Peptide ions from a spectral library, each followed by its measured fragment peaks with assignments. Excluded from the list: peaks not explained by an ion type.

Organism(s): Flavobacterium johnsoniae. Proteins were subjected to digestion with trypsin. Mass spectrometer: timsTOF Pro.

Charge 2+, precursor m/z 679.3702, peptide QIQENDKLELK
224.137 = 14 <b2-H2O>; 242.147 = 16 <b2>; 352.199 = 13 <b3-H2O>; 371.230 = 15 <y3-H2O>; 389.240 = 12 <y3>
499.258 = 24 <b4>; 502.321 = 20 <y4>; 550.290 = 69 <y9-NH3^2>; 615.340 = 15 <y10^2>; 670.369 = 37 <prec-H2O^2>
728.315 = 13 <b6>; 842.463 = 12 <y7-NH3>; 971.509 = 12 <y8-NH3>; 1116.595 = 142 <y9>; 1357.722 = 999 <prec>
Confidence in the match: 99%

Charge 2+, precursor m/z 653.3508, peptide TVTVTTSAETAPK
315.198 = 999 <y3>; 544.280 = 896 <y11-H2O^2>; 703.366 = 371 <y7>; 804.396 = 566 <y8>; 905.470 = 679 <y9>
1004.522 = 185 <y10>; 1088.553 = 463 <y11-NH3>; 1105.573 = 299 <y11>
Confidence in the match: 99%